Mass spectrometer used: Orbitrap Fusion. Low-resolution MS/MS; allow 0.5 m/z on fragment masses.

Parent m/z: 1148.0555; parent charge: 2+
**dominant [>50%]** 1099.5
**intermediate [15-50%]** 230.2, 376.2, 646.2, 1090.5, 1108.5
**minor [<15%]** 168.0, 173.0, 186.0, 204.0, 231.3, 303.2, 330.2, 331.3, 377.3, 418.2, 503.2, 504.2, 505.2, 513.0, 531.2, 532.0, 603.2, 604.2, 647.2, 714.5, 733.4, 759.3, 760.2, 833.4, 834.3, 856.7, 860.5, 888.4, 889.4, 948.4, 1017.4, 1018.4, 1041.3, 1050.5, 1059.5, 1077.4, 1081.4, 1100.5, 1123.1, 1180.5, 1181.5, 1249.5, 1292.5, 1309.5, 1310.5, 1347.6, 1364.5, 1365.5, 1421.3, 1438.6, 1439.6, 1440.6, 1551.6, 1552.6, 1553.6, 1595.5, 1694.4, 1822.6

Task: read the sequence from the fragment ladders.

Precursor neutral mass is 2294.096 Da (m/z 1148.0555, charge state 2+).

y ions: C-terminus first, starting mass water plus a proton (19.018):
y1 376.2: +357.2 = K(+229.16)
y2 504.2: +128.0 = Q
y3 603.2: +99.0 = V
y5 833.4: +230.2 = maybe D + D, or E + T, or M + V; order not shown
y6 948.4: +115.0 = D
Delta (MH+ - last y): 1346.7 = an unassigned stretch

From the N-terminus, the b series, with one proton (1.007) as its origin:
b1 331.3: +330.3 = T with the terminal +229.16
b2 418.2: +86.9 = S
b3 531.2: +113.0 = L/I
b4 646.2: +115.0 = D
b5 759.3: +113.1 = L/I
b6 888.4: +129.1 = E
b ion 1347.6: +459.2 = an unassigned stretch

These singly charged ions give only part of the sequence: (+229.16)-TSLDLE(459.2 Da)D(230.2 Da)VQK(+229.16). I and L are not distinguished.

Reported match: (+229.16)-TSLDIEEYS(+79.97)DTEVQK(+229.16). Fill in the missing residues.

EYS(+79.97) accounts for the 459.2 gap (calc. 459.104).
TE accounts for the 230.2 gap (calc. 230.090).
Whole peptide: calculated 2294.097 Da, measured 2294.096.

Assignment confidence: 0.99
Identified fragments: {"376.2": "y1 +K(+229.16)", "504.2": "y2 +Q", "603.2": "y3 +V", "833.4": "y5 +TE", "948.4": "y6 +D", "331.3": "b1 +(+229.16)-T", "418.2": "b2 +S", "531.2": "b3 +L", "646.2": "b4 +D", "759.3": "b5 +I", "888.4": "b6 +E", "1347.6": "b9 +EYS(+79.97)", "1309.5": "y9-H3PO4", "1438.6": "y10-H3PO4", "1551.6": "y11-H3PO4", "1249.5": "b9-H3PO4", "1364.5": "b10-H3PO4", "303.2": "a1", "503.2": "a3", "860.5": "a6", "1099.5": "precursor-H3PO4(2+)", "377.3": "y1 isotope", "505.2": "y2 isotope", "647.2": "b4 isotope", "889.4": "b6 isotope"}